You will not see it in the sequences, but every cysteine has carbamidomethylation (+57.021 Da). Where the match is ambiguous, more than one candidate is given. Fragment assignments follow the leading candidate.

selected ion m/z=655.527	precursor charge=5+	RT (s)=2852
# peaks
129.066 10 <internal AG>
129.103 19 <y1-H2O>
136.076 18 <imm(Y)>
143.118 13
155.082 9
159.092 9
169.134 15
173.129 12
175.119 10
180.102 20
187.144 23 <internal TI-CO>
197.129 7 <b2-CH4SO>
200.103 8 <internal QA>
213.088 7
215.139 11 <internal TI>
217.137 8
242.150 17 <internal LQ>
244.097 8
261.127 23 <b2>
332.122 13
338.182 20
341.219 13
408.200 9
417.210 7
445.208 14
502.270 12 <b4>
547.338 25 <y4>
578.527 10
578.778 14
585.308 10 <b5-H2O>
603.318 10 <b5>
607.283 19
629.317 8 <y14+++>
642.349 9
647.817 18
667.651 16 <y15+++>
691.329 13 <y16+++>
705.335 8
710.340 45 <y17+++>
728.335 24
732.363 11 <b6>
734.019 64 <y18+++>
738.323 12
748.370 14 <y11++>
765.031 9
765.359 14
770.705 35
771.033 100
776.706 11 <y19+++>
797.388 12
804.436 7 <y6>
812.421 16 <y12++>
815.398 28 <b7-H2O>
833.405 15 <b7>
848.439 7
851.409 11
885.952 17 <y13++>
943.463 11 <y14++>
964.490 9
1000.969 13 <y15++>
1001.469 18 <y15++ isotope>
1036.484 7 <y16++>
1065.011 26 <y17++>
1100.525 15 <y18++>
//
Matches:
1) LM(ox)LQTETIQAGADDFKERYENEQPFRK, 99%
Chemical formula: C142H221N39O48S
Calculated mass: 3272.5772 Da
Bonds covered: 16 of 26
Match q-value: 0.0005
Protein's organism: Homo sapiens

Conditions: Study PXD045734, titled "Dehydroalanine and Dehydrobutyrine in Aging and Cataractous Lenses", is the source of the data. This one is from Homo sapiens. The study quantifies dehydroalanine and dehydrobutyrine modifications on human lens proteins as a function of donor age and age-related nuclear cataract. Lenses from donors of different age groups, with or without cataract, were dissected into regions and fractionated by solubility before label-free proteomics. Sample details: material: lens fiber cells; extract: urea-insoluble fraction; lens region: cortex. Protease used: trypsin. Mass spectrometer: Q Exactive. Fragmentation method: HCD.